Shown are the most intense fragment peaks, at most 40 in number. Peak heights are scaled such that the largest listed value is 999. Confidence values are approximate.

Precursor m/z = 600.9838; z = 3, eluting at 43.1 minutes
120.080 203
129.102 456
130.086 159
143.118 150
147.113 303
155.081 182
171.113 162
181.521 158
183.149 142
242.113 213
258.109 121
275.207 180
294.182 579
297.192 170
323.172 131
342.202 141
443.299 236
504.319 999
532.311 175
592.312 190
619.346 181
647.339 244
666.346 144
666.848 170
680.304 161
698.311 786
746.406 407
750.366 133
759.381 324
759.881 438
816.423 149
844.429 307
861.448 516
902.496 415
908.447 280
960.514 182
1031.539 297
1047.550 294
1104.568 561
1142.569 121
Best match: LGLGEATQEGVVDQQ(deam)KK
Reliability: 60%
Other contenders: LGLGEATQEGVVDQ(deam)QKK (35%)
Positional isomers that this scan does not fully resolve.
Ions assigned (best match): y1-H2O 129.102; y1-NH3 130.086; a2 143.118; y1 147.113; b2 171.113; internal GEA 258.109; y2 275.207; y4 532.311; y5 647.339; y12^2+ 666.346; y12^2+ M+1 666.848; y6 746.406; y14-H2O^2+ 750.366; y14^2+ 759.381; y14^2+ M+1 759.881; y16^2+ 844.429; y8 902.496; y9 1031.539; y10-NH3 1142.569

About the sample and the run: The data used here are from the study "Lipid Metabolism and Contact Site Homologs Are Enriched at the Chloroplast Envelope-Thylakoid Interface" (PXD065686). Taxon: Lathyrus oleraceus. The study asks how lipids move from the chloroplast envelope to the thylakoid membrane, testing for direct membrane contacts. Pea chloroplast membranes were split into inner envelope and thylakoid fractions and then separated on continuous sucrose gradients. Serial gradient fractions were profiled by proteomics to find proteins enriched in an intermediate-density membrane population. Protein digestion was performed with trypsin. Note that the instrument was Orbitrap Eclipse.